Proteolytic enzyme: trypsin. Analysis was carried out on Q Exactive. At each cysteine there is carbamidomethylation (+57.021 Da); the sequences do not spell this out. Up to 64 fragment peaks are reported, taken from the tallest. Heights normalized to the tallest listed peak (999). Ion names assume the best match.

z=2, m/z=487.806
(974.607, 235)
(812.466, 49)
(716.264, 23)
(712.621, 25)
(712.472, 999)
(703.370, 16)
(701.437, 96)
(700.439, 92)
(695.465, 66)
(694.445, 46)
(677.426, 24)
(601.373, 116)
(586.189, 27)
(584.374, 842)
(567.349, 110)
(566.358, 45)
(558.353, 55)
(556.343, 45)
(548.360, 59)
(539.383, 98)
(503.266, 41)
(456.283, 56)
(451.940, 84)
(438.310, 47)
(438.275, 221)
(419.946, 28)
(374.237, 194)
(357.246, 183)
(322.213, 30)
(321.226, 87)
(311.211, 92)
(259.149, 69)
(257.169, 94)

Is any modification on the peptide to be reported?
The answer is no.

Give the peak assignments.
374.237 [y3+], 584.374 [y5+], 712.472 [y6+], 601.373 [b5+], 700.439 [b6+], 567.349 [y5-NH3+], 974.607 [prec+], 438.310 [int VKPL]

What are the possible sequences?
YVKPLVQK, near certain, 98%

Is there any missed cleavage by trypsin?
None.